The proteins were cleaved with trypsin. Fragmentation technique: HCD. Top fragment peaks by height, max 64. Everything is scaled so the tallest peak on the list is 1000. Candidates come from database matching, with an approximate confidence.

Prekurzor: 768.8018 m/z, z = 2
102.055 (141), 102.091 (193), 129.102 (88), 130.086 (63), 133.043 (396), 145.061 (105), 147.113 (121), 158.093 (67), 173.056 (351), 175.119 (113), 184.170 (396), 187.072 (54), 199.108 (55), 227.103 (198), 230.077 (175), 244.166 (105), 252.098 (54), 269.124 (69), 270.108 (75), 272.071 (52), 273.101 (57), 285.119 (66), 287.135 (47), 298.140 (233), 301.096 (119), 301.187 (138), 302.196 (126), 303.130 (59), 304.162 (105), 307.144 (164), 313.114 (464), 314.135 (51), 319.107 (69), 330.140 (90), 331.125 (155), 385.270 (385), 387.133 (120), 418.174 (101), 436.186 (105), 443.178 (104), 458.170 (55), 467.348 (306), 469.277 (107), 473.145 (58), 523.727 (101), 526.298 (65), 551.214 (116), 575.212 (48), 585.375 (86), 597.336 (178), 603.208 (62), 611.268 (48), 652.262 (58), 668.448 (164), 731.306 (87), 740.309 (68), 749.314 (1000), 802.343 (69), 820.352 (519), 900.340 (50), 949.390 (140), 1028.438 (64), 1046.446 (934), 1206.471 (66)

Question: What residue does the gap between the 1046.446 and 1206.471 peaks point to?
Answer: A gap of 160.025 fits cysteine (C) with carbamidomethylation, residue mass 160.031.

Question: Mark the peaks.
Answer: 102.055 = imm. E, 129.102 = y1-H2O+, 130.086 = y1-NH3+, 133.043 = imm. C(cam), 145.061 = a1+, 147.113 = y1+, 173.056 = b1+, 199.108 = PT internal, 227.103 = PE internal, 230.077 = b2+, 298.140 = PEA internal, 301.096 = GTC(+57.02)-H2O internal, 303.130 = a3+, 307.144 = y2+, 313.114 = b3-H2O+, 314.135 = PTD internal, 319.107 = GTC(+57.02) internal, 331.125 = b3+, 387.133 = C(+57.02)PE internal, 418.174 = y3-H2O+, 436.186 = y3+, 443.178 = PTDE internal, 458.170 = C(+57.02)PEA internal, 473.145 = b4-H2O+, 523.727 = y9++, 551.214 = y4+, 603.208 = PTDEC(+57.02) internal, 611.268 = PEAPTD internal, 652.262 = y5+, 731.306 = y6-H2O+, 749.314 = y6+, 802.343 = y7-H2O+, 820.352 = y7+, 949.390 = y8+, 1028.438 = y9-H2O+, 1046.446 = y9+, 1206.471 = y10+

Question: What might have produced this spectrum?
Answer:
1) (+43.01)-EGTC(+57.02)PEAPTDEC(+57.02)K (prob. 99%)

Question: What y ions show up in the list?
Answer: y1, y2, y3, y4, y5, y6, y7, y8, y9 and y10.

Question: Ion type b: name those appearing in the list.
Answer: b1, b2 and b3.

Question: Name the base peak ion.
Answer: The peak at m/z 749.314 is the ion y6+, which here means the last 6 residues (PTDECK), charge 1+.